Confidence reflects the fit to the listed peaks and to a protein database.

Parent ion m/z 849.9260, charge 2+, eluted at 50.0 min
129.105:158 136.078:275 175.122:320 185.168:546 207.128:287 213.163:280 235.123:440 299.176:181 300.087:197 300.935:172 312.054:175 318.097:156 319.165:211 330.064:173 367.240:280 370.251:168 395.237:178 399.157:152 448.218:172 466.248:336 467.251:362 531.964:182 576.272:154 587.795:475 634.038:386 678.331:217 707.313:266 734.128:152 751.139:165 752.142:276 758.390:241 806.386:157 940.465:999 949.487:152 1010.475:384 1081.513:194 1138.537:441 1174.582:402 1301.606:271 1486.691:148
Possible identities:
- VLGGAYGAGFVMQEN(+0.98)GK	probable
Chemical formula: C75H115N19O24S | Calculated monoisotopic mass: 1697.8083 Da | Precursor error: +17.1 ppm | Share of listed intensity explained: 34% | Backbone bonds with an ion: 9 of 16 | Precursor neutral mass: 1697.837 Da
Ion assignments:
129.105 158 y1-H2O+
136.078 275 immonium Y
175.122 320 unassigned
185.168 546 a2+
207.128 287 unassigned
213.163 280 b2+
235.123 440 unassigned
299.176 181 LGGA internal
300.087 197 unassigned
300.935 172 unassigned
312.054 175 unassigned
318.097 156 unassigned
319.165 211 y3+
330.064 173 unassigned
367.240 280 unassigned
370.251 168 unassigned
395.237 178 unassigned
399.157 152 unassigned
448.218 172 unassigned
466.248 336 unassigned
467.251 362 unassigned
531.964 182 unassigned
576.272 154 y5+
587.795 475 unassigned
634.038 386 unassigned
678.331 217 unassigned
707.313 266 y6+
734.128 152 unassigned
751.139 165 unassigned
752.142 276 unassigned
758.390 241 unassigned
806.386 157 y7+
940.465 999 unassigned
949.487 152 unassigned
1010.475 384 y9+
1081.513 194 y10+
1138.537 441 y11+
1174.582 402 unassigned
1301.606 271 y12+
1486.691 148 y15+

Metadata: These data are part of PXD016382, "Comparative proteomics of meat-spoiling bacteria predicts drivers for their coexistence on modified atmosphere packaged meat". The sample: material: bacterial cells; medium: meat simulation medium; time: exponential growth phase. Enzyme used for proteolysis: trypsin. MS/MS on Q Exactive HF-X, fragmentation by HCD.